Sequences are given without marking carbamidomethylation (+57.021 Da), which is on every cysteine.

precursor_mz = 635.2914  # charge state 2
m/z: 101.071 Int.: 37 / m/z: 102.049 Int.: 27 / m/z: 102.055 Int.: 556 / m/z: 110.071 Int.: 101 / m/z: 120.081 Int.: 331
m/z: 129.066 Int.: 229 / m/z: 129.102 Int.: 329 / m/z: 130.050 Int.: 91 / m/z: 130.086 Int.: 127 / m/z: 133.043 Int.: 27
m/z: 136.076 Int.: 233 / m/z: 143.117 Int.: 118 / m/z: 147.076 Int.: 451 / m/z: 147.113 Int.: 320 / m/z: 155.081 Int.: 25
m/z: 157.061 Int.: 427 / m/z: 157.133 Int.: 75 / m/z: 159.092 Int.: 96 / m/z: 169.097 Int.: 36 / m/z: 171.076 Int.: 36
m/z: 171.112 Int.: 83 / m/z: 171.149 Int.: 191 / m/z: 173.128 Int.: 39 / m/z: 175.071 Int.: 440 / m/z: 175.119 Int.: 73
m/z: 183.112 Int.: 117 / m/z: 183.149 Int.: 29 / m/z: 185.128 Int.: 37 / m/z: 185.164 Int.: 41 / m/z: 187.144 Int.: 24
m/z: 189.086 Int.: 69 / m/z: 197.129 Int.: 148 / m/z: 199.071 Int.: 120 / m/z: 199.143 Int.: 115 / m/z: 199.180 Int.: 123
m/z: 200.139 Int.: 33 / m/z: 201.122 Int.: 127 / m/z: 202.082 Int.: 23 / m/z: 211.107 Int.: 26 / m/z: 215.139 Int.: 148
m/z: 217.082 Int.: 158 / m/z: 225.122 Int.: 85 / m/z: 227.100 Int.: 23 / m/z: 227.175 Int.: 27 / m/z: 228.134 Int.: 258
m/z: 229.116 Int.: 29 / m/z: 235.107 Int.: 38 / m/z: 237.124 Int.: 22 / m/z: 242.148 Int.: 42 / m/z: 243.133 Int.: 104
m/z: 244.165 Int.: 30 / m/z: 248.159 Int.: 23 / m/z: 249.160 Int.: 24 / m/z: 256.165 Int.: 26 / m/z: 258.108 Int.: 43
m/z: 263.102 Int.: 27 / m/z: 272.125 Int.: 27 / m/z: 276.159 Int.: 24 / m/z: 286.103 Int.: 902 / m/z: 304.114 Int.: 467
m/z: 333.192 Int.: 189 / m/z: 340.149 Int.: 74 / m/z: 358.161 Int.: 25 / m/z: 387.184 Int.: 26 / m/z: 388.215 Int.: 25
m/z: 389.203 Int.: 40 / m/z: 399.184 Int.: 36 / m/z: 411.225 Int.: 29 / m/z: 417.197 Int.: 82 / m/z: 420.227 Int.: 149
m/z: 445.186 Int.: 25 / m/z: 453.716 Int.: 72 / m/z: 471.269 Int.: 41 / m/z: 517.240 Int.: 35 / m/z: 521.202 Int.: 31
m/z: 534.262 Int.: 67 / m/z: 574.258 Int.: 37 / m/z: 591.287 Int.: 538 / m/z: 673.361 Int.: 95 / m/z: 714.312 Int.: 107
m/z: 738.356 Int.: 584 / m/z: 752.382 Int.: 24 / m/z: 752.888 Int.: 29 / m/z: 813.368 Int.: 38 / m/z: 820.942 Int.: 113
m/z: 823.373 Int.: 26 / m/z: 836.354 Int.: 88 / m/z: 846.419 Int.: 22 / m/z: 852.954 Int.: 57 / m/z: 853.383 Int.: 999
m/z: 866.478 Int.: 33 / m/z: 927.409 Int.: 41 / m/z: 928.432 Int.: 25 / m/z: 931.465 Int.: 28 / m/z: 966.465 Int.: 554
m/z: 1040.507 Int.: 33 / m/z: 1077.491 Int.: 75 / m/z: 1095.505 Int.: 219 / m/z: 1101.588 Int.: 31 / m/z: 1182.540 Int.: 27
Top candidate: SSELDFGNSWK
Probability: 0.99
Modified residues: none; Elemental formula: C56H80N14O20; Theoretical neutral mass: 1268.5673 Da; Matched intensity: 72%; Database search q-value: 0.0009; Source protein: Mucin-2 (MUC2, Q02817); Termini: one end was not made by the enzyme; Order not shown by the fragments: none
Fragment assignments: 102.055 immonium E; 120.081 immonium F; 129.102 y1-H2O; 130.086 y1-NH3; 147.076 a2; 147.113 y1; 157.061 b2-H2O; 159.092 immonium W; 175.071 b2; 189.086 int(SE-CO); 199.071 int(SE-H2O); 201.122 int(LD-CO); 202.082 int(NS); 215.139 int(EL-CO); 217.082 int(SE); 225.122 int(EL-H2O); 229.116 int(LD); 235.107 int(DF-CO); 243.133 int(EL); 263.102 int(DF); 286.103 b3-H2O; 304.114 b3; 333.192 y2; 340.149 int(ELD-H2O); 358.161 int(ELD); 389.203 a4; 399.184 b4-H2O; 417.197 b4; 420.227 y3; 445.186 int(GNSW); 517.240 y4-NH3; 534.262 y4; 574.258 y5-NH3; 591.287 y5; 738.356 y6; 836.354 y7-NH3; 853.383 y7; 966.465 y8; 1077.491 y9-H2O; 1095.505 y9; 1182.540 y10

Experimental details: The protease used was trypsin.